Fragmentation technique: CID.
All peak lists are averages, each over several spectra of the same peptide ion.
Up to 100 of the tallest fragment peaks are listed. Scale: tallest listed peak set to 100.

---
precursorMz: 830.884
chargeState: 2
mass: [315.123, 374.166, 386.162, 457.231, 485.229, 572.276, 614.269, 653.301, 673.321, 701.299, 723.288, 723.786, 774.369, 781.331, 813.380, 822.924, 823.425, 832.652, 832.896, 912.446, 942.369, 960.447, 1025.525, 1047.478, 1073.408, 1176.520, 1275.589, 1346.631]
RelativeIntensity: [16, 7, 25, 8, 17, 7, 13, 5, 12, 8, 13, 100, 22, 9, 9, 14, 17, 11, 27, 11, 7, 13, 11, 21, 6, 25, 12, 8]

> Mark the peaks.
mz,ion
386.162,b4
774.369,y6
1047.478,y8
485.229,b5
315.123,b3
614.269,b6
960.447,y7
673.321,y5
1275.589,y10
1346.631,y11
701.299,b7
457.231,a5
572.276,y4

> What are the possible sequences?
NAEAVESWTTSFYR [very strong, 99%]